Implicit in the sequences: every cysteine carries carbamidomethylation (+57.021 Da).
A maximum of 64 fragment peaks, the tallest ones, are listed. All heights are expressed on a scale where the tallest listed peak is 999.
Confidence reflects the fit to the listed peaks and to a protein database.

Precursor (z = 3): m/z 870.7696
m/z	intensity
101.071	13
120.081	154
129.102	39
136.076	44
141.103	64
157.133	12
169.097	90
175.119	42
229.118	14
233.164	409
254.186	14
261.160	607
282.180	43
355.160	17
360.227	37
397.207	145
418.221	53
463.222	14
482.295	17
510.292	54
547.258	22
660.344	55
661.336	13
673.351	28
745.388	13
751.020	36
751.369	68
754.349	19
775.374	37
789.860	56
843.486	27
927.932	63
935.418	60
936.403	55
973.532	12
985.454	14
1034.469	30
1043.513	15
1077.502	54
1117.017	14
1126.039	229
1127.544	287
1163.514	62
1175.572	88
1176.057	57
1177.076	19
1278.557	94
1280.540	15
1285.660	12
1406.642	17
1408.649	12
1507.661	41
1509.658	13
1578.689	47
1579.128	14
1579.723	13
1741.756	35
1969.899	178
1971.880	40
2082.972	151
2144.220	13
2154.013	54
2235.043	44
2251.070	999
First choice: IFVPAIDLYATKDEVCDIEGWR
ID confidence: 99%
Chemical formula: C119H180N28O36S
Calculated mass: 2609.2836 Da
Matched intensity: 82%
Bonds covered: 19 of 21
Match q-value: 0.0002
From protein: Cytosol aminopeptidase (S-Lap1, Q9VSM6)
Protein's organism: Drosophila melanogaster
Observed mass: 2609.287 Da
Matched peaks:
- 175.119: y1
- 418.221: y3
- 547.258: y4
- 660.344: y5
- 775.374: y6
- 935.418: y7
- 1034.469: y8
- 1163.514: y9
- 1278.557: y10
- 1406.642: y11
- 1507.661: y12
- 754.349: y12++
- 789.860: y13++
- 1741.756: y14
- 927.932: y15++
- 1969.899: y16
- 985.454: y16++
- 2082.972: y17
- 2154.013: y18
- 1077.502: y18++
- 2251.070: y19
- 1126.039: y19++
- 1175.572: y20++
- 261.160: b2
- 360.227: b3
- 1117.017: y19-H2O++
- 233.164: a2
- 141.103: int(PA-CO)
- 169.097: int(PA)
- 229.118: int(ID)
- 282.180: int(PAI)
- 397.207: int(PAID)
- 463.222: int(DLYA)
- 510.292: int(PAIDL)
- 673.351: int(PAIDLY)
- 120.081: imm(F)
- 136.076: imm(Y)

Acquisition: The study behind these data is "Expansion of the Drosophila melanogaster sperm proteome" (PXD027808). Taxonomy: Drosophila melanogaster. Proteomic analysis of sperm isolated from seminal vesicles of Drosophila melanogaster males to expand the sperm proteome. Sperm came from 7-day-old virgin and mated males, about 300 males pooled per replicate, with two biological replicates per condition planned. Sample details: strain: w1118; material: sperm from seminal vesicles; time: 7 days old; medium: cornmeal medium. Protein digestion was performed with trypsin. Data acquired on Q Exactive.